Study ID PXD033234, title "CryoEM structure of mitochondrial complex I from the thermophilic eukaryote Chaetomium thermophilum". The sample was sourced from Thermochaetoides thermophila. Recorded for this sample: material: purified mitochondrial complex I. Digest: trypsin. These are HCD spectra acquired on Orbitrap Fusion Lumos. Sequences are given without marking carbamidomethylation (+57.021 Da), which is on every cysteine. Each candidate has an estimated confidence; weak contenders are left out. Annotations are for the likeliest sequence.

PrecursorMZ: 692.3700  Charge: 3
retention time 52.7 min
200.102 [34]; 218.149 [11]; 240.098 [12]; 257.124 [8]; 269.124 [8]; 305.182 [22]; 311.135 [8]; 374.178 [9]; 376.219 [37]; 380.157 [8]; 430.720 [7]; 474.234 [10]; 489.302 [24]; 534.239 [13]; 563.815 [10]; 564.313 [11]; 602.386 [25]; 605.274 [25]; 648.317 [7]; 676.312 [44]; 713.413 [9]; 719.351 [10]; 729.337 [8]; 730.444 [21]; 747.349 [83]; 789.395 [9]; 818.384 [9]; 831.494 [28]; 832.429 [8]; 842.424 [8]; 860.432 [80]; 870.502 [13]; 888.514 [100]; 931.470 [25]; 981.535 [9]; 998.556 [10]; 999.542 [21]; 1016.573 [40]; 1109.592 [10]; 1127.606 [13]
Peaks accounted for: [(218.15, "y2+"), (305.18, "y3+"), (376.22, "y4+"), (489.30, "y5+"), (602.39, "y6+"), (730.44, "y7+"), (831.49, "y8+"), (888.51, "y9+"), (1016.57, "y10+"), (474.23, "b5+"), (605.27, "b6+"), (676.31, "b7+"), (747.35, "b8+"), (860.43, "b9+"), (931.47, "b10+"), (713.41, "y7-NH3+"), (870.50, "y9-H2O+"), (998.56, "y10-H2O+"), (999.54, "y10-NH3+"), (1127.61, "y11-NH3+"), (563.82, "y11-H2O++"), (729.34, "b8-H2O+"), (842.42, "b9-H2O+"), (648.32, "a7+"), (719.35, "a8+"), (200.10, "AQ internal"), (257.12, "QQ internal"), (534.24, "PTGFM internal"), (564.31, "y11-H2O++ iso1")]
Likeliest peptide: APTGFMAAIAQQGTQLLASAK
Match probability: 99%
PTMs: none; Elemental formula: C91H151N25O28S; Explained intensity: 89%; Bond coverage: 15 of 20; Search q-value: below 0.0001; Species: Chaetomium thermophilum; Measured neutral mass: 2074.088 Da; Order taken from the database: A1-F5, A20-K21